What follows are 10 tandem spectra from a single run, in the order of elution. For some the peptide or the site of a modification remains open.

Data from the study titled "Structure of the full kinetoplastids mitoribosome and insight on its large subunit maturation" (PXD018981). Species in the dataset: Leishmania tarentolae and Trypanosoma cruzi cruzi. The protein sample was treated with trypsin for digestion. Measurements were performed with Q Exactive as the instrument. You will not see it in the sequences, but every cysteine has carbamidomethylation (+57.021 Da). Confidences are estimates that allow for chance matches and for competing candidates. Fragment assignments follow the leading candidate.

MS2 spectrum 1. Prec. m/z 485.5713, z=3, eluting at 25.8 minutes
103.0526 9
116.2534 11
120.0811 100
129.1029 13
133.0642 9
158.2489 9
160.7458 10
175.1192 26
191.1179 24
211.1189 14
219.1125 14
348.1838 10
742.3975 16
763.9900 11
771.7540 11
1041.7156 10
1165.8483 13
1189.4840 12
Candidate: no reliable match

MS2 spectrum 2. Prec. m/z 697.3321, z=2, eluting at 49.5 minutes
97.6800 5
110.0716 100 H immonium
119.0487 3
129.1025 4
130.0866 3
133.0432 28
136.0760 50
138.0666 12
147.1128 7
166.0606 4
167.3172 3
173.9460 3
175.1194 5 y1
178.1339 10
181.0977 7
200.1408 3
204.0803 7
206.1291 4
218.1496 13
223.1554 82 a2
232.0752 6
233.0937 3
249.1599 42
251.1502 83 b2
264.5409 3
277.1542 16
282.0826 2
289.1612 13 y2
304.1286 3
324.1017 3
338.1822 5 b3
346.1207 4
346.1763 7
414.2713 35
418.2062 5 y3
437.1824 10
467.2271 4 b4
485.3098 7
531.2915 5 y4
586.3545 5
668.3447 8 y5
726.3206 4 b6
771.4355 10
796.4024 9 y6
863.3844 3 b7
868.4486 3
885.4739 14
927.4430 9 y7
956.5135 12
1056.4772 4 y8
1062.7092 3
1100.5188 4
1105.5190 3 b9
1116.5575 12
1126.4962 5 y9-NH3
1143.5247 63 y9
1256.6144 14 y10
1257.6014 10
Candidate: HLSEMQHLENR (confidence 90%)
Calculated mass: 1392.6568 Da | Species: Leishmania tarentolae
Likely interfering peptide: IYCANGQTAPVAK [z=2] - 147.11 = y1, 218.15 = y2, 277.15 = b2, 414.27 = y4, 437.18 = b3, 485.31 = y5, 586.35 = y6, 771.44 = y8, 885.47 = y9, 956.51 = y10

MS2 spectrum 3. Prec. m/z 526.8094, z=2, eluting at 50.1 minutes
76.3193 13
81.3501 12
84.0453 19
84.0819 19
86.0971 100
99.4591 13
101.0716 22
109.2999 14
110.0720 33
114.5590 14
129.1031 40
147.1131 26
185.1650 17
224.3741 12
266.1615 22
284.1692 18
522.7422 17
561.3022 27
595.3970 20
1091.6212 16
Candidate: no reliable match

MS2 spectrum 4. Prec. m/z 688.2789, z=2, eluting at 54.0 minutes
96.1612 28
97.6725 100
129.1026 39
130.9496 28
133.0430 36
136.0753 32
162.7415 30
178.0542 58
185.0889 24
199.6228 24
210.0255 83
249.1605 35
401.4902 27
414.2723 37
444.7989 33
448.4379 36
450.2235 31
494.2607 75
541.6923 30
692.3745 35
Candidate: none found

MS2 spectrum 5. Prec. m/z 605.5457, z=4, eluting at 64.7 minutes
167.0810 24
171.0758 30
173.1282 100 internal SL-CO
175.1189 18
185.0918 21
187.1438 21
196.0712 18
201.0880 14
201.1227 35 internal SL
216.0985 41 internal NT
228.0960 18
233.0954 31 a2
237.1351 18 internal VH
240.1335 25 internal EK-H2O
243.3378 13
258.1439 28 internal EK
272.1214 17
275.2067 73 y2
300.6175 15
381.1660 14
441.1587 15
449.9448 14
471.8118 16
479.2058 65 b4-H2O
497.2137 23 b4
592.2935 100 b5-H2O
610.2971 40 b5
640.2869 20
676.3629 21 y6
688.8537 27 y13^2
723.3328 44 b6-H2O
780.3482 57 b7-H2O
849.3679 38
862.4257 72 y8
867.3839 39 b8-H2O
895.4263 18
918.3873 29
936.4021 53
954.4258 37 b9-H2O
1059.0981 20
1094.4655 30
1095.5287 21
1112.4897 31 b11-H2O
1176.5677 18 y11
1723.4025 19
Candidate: EMVHLMGSSASLGEKGEGNTEKK (confidence 90%)
Calculated mass: 2418.1519 Da | Species: Leishmania tarentolae

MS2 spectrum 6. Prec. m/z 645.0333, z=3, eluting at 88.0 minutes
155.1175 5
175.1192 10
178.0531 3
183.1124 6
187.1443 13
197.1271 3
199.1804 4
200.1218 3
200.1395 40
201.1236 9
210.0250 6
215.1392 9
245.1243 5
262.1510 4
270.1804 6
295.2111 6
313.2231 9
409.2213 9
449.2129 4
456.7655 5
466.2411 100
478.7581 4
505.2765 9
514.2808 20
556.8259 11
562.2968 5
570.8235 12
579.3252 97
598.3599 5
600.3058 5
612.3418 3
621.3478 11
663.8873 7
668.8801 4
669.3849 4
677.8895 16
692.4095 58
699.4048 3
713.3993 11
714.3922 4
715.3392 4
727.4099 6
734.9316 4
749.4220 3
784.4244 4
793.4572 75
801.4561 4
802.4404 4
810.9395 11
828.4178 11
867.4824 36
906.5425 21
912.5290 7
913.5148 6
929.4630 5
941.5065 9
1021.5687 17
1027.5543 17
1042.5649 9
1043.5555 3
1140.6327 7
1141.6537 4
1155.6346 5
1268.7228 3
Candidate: none found

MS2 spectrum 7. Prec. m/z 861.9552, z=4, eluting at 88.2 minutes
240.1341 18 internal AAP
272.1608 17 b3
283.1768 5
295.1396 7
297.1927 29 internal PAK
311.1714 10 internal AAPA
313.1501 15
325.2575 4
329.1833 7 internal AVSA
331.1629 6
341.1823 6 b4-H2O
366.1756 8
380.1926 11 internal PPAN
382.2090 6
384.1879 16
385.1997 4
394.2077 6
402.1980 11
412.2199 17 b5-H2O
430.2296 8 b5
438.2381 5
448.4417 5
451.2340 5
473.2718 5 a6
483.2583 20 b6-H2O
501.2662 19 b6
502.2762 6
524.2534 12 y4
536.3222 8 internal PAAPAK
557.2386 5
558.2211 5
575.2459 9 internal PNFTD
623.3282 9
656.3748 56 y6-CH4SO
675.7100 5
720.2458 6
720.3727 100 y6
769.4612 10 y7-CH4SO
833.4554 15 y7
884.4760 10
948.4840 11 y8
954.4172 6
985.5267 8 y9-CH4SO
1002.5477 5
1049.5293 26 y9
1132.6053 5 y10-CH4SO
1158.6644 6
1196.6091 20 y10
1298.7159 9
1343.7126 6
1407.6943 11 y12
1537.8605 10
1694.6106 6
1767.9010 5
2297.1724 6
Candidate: TAVSAAPAAPAKPAPAKGTPPANPNFTDIPVTTM[+15.9949]R (confidence 90%)
Calculated mass: 3443.7871 Da | Species: Leishmania tarentolae

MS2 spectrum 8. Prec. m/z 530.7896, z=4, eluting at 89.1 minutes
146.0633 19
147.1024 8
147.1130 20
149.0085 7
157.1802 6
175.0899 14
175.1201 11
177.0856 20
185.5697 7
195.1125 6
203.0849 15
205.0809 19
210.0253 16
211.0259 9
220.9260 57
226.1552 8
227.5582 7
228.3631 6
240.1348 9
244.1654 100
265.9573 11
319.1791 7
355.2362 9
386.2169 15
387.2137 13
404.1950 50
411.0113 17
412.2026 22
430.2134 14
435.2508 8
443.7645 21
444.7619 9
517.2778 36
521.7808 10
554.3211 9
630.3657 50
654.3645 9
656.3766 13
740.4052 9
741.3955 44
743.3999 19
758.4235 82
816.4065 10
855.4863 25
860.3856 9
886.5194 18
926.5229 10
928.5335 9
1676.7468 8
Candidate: unknown

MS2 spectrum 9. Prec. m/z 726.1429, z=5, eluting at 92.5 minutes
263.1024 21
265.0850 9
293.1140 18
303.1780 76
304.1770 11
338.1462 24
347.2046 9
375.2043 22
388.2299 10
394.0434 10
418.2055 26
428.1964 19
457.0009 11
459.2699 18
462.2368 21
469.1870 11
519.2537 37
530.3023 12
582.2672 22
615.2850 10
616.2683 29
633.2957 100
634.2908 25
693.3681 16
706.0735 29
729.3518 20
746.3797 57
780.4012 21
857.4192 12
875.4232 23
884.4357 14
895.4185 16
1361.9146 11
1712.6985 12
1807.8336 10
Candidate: unassigned

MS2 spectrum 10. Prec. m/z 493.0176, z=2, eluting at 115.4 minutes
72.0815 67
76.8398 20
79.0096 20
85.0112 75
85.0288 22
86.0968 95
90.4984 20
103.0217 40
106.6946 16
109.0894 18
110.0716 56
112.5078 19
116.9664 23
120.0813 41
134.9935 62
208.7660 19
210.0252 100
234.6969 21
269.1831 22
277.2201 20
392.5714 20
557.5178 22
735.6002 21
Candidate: not identified